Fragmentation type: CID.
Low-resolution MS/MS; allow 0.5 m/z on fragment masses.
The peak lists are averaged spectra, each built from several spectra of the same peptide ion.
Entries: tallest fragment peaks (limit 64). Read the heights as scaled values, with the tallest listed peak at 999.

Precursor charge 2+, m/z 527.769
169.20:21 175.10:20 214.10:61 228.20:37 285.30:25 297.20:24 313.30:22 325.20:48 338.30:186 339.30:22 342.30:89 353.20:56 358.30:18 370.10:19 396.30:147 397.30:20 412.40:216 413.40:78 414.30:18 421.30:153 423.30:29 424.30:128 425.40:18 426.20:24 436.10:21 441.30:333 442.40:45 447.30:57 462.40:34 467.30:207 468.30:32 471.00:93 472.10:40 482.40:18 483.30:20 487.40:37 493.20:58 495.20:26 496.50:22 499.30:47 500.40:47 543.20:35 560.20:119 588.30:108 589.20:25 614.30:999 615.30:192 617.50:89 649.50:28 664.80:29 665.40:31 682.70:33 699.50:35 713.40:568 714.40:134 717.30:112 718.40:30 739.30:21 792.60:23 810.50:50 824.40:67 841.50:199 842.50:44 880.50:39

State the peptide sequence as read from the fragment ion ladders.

Taking the precursor at m/z 527.769 with its charge of 2+, we get a neutral mass of 1053.523 Da.

From the C-terminus, the y series, with water plus one proton (19.018) as its origin:
y1 175.10: +156.08 = R
y2 338.30: +163.20 = Y
y3 467.30: +129.00 = E
y4 614.30: +147.00 = F
y5 713.40: +99.10 = V
y6 841.50: +128.10 = K/Q
Spacing between the final y ion and MH+: 213.03 = a gap that may be G + R, or N + V (this step gives no order)

With a proton (1.007) as the starting point, the b ladder from the N-terminus reads:
b? 214.10: +213.09 = a gap that may be G + R, or N + V (this step gives no order)
b? 342.30: +128.20 = K/Q
b? 441.30: +99.00 = V
b? 588.30: +147.00 = F
b? 717.30: +129.00 = E
b? 880.50: +163.20 = Y
What is left from the last b ion to MH+ less water: 156.02 = R

Together the steps give <213.09>(K/Q)VFEYR, with each open stretch written as its mass.

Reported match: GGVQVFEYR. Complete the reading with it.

213.09 = GGV (calculated 213.111)
The peptide's calculated mass is 1053.524 Da.

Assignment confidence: very strong
Fragment ions: 175.10 y1+; 338.30 y2+; 467.30 y3+; 614.30 y4+; 713.40 y5+; 841.50 y6+; 421.30 y6++; 471.00 y7++; 499.30 y8++; 214.10 b3+; 342.30 b4+; 441.30 b5+; 588.30 b6+; 717.30 b7+; 880.50 b8+; 824.40 y6-NH3+; 412.40 y6-H2O++; 325.20 b4-NH3+; 423.30 b5-H2O+; 424.30 b5-NH3+; 425.40 b5-NH3+ M+1; 442.40 b5+ M+1; 468.30 y3+ M+1; 589.20 b6+ M+1; 615.30 y4+ M+1; 714.40 y5+ M+1; 718.40 b7+ M+1; 842.50 y6+ M+1